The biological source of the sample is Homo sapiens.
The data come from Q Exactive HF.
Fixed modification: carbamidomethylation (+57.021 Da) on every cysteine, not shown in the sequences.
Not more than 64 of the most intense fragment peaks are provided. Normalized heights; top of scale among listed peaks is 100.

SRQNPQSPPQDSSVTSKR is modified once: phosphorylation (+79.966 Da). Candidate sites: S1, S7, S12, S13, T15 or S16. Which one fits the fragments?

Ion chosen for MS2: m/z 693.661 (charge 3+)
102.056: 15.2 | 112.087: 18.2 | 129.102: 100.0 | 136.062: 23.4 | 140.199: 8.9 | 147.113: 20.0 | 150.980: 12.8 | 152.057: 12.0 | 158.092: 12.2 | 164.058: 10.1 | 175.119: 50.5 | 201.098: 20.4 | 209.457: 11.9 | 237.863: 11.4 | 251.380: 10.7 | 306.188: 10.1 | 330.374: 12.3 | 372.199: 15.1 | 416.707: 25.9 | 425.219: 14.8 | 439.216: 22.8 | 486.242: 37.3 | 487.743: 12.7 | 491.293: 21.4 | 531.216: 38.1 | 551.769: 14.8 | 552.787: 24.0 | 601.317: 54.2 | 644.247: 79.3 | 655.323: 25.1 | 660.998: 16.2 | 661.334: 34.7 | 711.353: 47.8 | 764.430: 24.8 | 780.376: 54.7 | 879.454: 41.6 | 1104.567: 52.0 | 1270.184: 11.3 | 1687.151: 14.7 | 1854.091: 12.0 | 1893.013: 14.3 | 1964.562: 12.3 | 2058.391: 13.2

The site that agrees with y11^2 at 601.317, y8 at 879.454 and y10 at 1104.567 is S7 and not S12. With the modification on S7 there is a fit to b3 at 372.199, b4 at 486.242 and b6 at 711.353; with it on S1 there is not. Take y11^2 at 601.317, y8 at 879.454 and y10 at 1104.567: this evidence fits S7 and not S13. The site turns out to be S7: SRQNPQS(ph)PPQDSSVTSKR.

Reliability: 0.99
Ion assignments: y1 at 175.119; y4 at 491.293; y7 at 764.430; y8 at 879.454; y10 at 1104.567; y10^2 at 552.787; y11^2 at 601.317; b3 at 372.199; b4 at 486.242; b6 at 711.353; y1-NH3 at 158.092; b7-H3PO4 at 780.376; b8-H3PO4^2 at 439.216; b9-H3PO4^2 at 487.743; b10-H3PO4^2 at 551.769; parent-H3PO4^3 at 660.998; R-NH3 immonium at 112.087; parent-H3PO4^3+i at 661.334